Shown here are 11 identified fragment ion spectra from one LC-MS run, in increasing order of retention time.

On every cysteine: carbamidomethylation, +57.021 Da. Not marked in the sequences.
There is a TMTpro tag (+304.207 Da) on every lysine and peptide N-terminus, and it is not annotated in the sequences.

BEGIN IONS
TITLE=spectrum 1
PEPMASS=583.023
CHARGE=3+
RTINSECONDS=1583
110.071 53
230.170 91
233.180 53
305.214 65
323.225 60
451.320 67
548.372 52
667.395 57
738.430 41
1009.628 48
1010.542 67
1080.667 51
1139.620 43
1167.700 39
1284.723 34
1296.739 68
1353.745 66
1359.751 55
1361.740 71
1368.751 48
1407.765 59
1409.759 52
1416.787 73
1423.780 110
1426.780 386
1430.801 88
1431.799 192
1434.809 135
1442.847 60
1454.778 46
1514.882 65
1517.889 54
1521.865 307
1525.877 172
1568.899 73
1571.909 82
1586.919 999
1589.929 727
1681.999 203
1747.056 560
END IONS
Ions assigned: 451.320 [y1] | 667.395 [y3] | 738.430 [y4] | 1010.542 [y7] | 1009.628 [b4] | 1080.667 [b5] | 1167.700 [b6] | 1296.739 [b7] | 1747.056 [precursor] | 305.214 [tag ion]
Candidates, best first: {"KGTNASEK": "high"}

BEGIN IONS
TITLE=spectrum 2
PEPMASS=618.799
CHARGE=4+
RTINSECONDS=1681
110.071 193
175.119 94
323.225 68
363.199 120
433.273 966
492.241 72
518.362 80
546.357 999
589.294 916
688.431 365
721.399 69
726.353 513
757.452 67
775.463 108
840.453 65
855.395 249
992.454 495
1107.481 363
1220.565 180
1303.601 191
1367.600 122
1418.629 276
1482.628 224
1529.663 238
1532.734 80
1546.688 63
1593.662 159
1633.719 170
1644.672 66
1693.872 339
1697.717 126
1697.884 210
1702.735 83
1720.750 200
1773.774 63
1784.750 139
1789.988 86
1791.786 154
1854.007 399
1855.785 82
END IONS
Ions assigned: 175.119 [y1] | 363.199 [y3] | 492.241 [y4] | 589.294 [y5] | 726.353 [y6] | 855.395 [y7] | 992.454 [y8] | 1107.481 [y9] | 1220.565 [y10] | 1367.600 [y11] | 1482.628 [y12] | 1697.717 [y14] | 1784.750 [y15] | 1855.785 [y16] | 433.273 [b1] | 546.357 [b2] | 688.431 [b4] | 775.463 [b5] | 1303.601 [y11-CH4SO] | 1418.629 [y12-CH4SO] | 1546.688 [y13-CH4SO] | 1593.662 [y13-NH3] | 1633.719 [y14-CH4SO] | 1720.750 [y15-CH4SO] | 1791.786 [y16-CH4SO] | 757.452 [b5-H2O] | 518.362 [a2] | 110.071 [immonium H]
Candidates, best first: {"QLAASSQDM[Oxidation]IDHEHPESTR": "very high"}

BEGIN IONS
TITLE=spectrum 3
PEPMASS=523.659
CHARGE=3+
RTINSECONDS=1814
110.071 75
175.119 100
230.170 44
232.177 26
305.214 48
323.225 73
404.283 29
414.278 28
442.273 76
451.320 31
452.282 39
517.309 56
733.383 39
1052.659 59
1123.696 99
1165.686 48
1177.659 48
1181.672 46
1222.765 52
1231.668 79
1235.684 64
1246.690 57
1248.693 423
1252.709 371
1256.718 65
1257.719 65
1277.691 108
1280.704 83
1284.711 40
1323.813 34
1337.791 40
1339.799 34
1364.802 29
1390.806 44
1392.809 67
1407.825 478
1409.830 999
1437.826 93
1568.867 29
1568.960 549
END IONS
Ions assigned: 175.119 [y1] | 517.309 [y5] | 733.383 [y7] | 1165.686 [y8] | 404.283 [b1] | 1052.659 [b4] | 1123.696 [b5] | 1222.765 [b6] | 1323.813 [b7] | 1568.960 [precursor] | 305.214 [tag ion]
Candidates, best first: {"VKSEAVTAR": "high"}

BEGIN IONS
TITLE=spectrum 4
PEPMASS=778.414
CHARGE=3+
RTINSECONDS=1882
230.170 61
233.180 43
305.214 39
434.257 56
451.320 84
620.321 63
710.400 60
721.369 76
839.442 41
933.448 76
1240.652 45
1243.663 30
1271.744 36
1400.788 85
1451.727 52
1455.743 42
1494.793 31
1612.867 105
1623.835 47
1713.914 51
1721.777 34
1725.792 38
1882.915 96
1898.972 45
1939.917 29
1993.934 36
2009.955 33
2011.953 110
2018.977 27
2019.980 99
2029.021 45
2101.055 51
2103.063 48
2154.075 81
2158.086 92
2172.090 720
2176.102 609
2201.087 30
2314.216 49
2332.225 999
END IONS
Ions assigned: 451.320 [y1] | 710.400 [y4] | 839.442 [y5] | 1271.744 [y6] | 1400.788 [y7] | 1612.867 [y9] | 1713.914 [y10] | 434.257 [b1] | 620.321 [b3] | 721.369 [b4] | 933.448 [b6] | 1494.793 [b8] | 1623.835 [b9] | 1882.915 [b12] | 305.214 [tag ion]
Candidates, best first: {"EGETPDEKESGDK": "very high"}

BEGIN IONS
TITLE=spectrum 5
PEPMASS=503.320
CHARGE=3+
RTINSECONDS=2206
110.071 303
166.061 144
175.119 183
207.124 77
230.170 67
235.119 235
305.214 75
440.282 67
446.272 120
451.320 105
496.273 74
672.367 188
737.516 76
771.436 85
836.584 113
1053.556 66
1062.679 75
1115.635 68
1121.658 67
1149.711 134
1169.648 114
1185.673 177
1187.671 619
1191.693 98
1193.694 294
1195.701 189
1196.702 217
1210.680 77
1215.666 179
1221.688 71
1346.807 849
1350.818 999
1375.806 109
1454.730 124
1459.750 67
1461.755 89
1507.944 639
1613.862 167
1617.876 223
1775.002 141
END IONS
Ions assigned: 175.119 [y1] | 446.272 [y4] | 672.367 [y6] | 771.436 [y7] | 737.516 [b1] | 836.584 [b2] | 1062.679 [b4] | 1149.711 [b5] | 1507.944 [precursor] | 305.214 [tag ion]
Candidates, best first: {"KVPESLAR": "high"}

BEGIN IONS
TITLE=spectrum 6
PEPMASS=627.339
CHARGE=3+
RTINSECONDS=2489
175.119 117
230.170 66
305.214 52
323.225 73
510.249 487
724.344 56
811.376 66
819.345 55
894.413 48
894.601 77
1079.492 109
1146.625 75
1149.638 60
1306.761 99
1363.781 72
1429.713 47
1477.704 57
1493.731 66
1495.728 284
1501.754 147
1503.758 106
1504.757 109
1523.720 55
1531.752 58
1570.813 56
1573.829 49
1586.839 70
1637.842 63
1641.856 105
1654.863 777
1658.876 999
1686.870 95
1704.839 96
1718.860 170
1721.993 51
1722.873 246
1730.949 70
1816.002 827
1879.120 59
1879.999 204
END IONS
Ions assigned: 175.119 [y1] | 510.249 [y4] | 724.344 [y6] | 811.376 [y7] | 894.413 [y8-CH4SO] | 1079.492 [y10-CH4SO] | 1306.761 [b7-CH4SO] | 1363.781 [b8-CH4SO] | 894.601 [a3] | 1879.999 [precursor] | 305.214 [tag ion]
Candidates, best first: {"KGQM[Oxidation]SVDGFMR": "high"}

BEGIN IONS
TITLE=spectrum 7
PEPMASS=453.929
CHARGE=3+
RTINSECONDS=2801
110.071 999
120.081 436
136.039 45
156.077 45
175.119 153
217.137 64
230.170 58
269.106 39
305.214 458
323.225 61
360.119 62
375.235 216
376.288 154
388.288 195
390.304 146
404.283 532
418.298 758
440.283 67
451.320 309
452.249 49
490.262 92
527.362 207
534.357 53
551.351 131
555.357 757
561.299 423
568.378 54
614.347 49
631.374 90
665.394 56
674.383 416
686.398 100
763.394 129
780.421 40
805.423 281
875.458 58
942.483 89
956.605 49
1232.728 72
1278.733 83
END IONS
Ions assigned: 175.119 [y1] | 375.235 [y3] | 490.262 [y4] | 561.299 [y5] | 674.383 [y6] | 805.423 [y7] | 942.483 [y8] | 418.298 [b1] | 555.357 [b2] | 686.398 [b3] | 390.304 [a1] | 527.362 [a2] | 269.106 [HM internal] | 110.071 [immonium H] | 305.214 [tag ion]
Candidates, best first: {"LHMIADTVR": "very high"}

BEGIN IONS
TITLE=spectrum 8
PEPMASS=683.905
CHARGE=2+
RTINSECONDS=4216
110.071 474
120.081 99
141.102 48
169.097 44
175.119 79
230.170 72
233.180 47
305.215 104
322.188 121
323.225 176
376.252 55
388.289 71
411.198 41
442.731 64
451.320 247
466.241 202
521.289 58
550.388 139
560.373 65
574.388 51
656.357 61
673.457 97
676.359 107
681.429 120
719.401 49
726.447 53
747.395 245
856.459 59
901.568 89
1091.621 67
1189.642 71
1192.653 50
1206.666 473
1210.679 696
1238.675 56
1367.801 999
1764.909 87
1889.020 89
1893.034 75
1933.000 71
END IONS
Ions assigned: 175.119 [y1] | 466.241 [y3] | 376.252 [b1] | 560.373 [b3] | 673.457 [b4] | 901.568 [b6] | 305.215 [tag ion]
Candidates, best first: {"AALLLDQYR": "high"}

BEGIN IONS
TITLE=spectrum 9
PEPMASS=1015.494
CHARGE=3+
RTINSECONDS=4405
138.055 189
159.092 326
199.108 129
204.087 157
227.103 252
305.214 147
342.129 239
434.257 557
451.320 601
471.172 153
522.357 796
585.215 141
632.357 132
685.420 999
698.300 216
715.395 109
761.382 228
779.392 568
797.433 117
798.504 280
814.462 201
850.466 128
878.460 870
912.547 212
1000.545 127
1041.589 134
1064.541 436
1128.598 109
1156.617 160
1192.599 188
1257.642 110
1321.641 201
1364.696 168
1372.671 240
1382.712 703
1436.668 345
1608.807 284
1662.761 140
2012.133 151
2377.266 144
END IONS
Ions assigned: 451.320 [y1] | 522.357 [y2] | 685.420 [y3] | 798.504 [y4] | 912.547 [y5] | 1041.589 [y6] | 1156.617 [y7] | 1382.712 [y9] | 1608.807 [y11] | 434.257 [b1] | 632.357 [b3] | 779.392 [b4] | 878.460 [b5] | 1064.541 [b6] | 1192.599 [b7] | 1321.641 [b8] | 1436.668 [b9] | 1662.761 [b11] | 1364.696 [y9-H2O] | 715.395 [b4-CH4SO] | 761.382 [b4-H2O] | 814.462 [b5-CH4SO] | 1000.545 [b6-CH4SO] | 1128.598 [b7-CH4SO] | 1257.642 [b8-CH4SO] | 1372.671 [b9-CH4SO] | 850.466 [a5] | 199.108 [PT internal] | 227.103 [PE internal] | 342.129 [EDP internal] | 471.172 [EDPE internal] | 585.215 [PEDEN internal] | 698.300 [PEDENL internal] | 159.092 [immonium W] | 305.214 [tag ion]
Candidates, best first: {"EPTM[Oxidation]VWQEDPEPEDENLYAK": "very high"}

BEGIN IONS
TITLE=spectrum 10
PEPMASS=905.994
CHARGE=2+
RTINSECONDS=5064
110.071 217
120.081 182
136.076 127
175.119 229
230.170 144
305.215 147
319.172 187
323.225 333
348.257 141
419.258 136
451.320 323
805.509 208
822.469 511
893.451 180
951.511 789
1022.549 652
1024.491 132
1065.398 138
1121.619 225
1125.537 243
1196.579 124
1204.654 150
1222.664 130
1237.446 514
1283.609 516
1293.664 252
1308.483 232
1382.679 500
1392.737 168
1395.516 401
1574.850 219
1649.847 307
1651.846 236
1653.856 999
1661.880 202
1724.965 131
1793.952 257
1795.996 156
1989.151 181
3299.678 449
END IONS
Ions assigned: 175.119 [y1] | 1293.664 [y11] | 1392.737 [y12] | 419.258 [b1] | 120.081 [immonium F] | 305.215 [tag ion]
Candidates, best first: {"NVGLCEAIVQFTR": "high"}

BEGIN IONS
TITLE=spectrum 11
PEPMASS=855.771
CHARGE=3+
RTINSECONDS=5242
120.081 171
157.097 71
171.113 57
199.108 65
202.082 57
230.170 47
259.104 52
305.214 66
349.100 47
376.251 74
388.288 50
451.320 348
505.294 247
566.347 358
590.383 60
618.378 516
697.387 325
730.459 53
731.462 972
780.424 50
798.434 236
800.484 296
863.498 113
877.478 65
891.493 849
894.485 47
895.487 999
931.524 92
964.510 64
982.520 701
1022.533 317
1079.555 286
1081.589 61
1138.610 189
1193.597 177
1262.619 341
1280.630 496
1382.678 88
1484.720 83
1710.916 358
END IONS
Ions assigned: 451.320 [y1] | 566.347 [y2] | 697.387 [y3] | 798.434 [y4] | 895.487 [y5] | 982.520 [y6] | 1081.589 [y7] | 1138.610 [y8] | 376.251 [b1] | 505.294 [b2] | 618.378 [b3] | 731.462 [b4] | 891.493 [b5] | 1022.533 [b6] | 1079.555 [b7] | 1193.597 [b8] | 1280.630 [b9] | 1484.720 [b11] | 780.424 [y4-H2O] | 877.478 [y5-H2O] | 964.510 [y6-H2O] | 1262.619 [b9-H2O] | 590.383 [a3] | 863.498 [a5] | 157.097 [GV internal] | 171.113 [PT-CO internal] | 199.108 [PT internal] | 202.082 [NS internal] | 259.104 [GNS internal] | 349.100 [CMG internal] | 120.081 [immonium F] | 305.214 [tag ion]
Candidates, best first: {"AEILCMGNSFGVSPTMDK": "very high"}

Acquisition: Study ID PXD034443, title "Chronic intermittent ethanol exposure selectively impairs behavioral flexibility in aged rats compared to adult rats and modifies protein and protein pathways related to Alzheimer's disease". Material from Rattus norvegicus was analysed. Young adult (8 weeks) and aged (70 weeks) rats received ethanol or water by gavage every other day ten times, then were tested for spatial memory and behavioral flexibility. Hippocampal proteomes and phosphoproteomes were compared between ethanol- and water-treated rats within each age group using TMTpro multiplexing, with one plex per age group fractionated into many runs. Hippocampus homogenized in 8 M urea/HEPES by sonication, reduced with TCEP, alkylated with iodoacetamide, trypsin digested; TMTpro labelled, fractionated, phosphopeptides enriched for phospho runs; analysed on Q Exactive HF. The sample: material: hippocampus; time: aged (70 weeks old at start); tmt mix: ethanol gavage and water gavage rats; fraction: 10. Protease used: trypsin. Which instrument? Q Exactive HF.